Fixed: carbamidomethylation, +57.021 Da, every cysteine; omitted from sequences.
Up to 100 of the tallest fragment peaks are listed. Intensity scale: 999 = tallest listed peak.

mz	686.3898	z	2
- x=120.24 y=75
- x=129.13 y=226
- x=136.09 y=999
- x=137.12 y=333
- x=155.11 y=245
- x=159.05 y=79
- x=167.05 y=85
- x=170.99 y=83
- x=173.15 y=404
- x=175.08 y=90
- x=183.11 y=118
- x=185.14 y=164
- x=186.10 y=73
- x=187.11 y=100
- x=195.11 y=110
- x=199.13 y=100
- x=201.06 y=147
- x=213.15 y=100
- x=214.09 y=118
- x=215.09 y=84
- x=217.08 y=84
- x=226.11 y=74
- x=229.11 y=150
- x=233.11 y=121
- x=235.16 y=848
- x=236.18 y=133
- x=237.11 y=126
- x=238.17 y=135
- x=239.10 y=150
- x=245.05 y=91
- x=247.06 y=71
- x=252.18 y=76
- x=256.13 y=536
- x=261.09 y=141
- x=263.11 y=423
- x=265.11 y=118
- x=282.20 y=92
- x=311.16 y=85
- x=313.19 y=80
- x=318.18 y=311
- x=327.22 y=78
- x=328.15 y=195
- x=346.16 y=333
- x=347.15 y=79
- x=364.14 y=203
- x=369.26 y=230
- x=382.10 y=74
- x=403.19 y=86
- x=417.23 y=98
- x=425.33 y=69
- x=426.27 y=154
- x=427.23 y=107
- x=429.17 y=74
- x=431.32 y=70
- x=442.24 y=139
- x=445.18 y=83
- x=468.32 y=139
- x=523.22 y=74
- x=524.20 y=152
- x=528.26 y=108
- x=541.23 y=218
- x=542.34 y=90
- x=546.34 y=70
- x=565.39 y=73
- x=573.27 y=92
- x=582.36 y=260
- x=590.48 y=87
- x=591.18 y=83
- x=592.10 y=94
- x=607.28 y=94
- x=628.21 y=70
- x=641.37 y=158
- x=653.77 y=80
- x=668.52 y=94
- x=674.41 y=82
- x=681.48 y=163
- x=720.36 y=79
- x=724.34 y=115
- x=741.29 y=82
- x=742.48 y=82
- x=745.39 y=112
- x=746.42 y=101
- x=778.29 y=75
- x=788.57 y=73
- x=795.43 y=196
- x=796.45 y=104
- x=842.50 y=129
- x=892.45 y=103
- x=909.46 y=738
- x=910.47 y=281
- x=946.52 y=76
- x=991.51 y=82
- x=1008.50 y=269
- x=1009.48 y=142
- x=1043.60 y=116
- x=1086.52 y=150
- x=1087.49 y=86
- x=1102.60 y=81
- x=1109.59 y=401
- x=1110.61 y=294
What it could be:
* VYTVNNVNVITK(+8) (secure, 99%)
Error: +0.1 ppm
Matched intensity: 48%
Bond coverage: 10 of 11
Neutral mass: 1370.765 Da
Residues the ladder does not order: V1-Y2
Peak annotations:
155.11	y1
256.13	y2
369.26	y3
468.32	y4
582.36	y5
681.48	y6
795.43	y7
909.46	y8
1008.50	y9
1109.59	y10
263.11	b2
364.14	b3
238.17	y2-18
239.10	y2-17
565.39	y5-17
892.45	y8-17
991.51	y9-17
546.34	y10-18(2+)
245.05	b2-18
346.16	b3-18
445.18	b4-18
235.16	a2
136.09	imm(Y)
796.45	y7 13C
910.47	y8 13C
1009.48	y9 13C
1110.61	y10 13C

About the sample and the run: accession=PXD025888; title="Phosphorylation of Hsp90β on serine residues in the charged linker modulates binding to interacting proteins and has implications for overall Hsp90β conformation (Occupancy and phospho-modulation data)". The sample analysed here came from Homo sapiens. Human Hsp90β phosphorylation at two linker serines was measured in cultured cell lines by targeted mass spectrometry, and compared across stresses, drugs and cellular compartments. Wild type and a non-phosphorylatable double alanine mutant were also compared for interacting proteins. The experiment used Orbitrap Fusion as its mass spectrometer. The fragment scans are low resolution (about ±0.5 m/z).